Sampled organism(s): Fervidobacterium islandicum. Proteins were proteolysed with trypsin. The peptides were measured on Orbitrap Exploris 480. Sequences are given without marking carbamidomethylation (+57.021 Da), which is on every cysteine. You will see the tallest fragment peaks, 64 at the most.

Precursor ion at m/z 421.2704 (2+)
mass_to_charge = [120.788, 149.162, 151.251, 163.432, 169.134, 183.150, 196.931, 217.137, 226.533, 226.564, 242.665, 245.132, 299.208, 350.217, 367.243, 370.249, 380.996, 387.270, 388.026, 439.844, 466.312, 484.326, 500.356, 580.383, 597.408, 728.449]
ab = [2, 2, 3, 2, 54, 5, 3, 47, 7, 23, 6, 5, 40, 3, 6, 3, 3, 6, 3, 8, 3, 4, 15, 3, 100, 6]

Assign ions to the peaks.
- y3, 387.270
- y4, 500.356
- y5, 597.408
- y5 2+, 299.208
- y6, 728.449
- b2, 245.132
- y5-NH3, 580.383
- a2, 217.137
- internal-PIR, 367.243
- internal-PIRV, 466.312

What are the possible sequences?
IMPIRVL
How sure: secure, 98%

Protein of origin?
S8 family serine peptidase (NA23_05775, A0AAI8CLQ9), residues 220 to 226.

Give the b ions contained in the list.
b2.

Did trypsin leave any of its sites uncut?
Missed after R5; count 1.

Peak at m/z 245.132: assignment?
Peak at m/z 245.132, assigned b2: the first 2 residues (IM), charge 1+.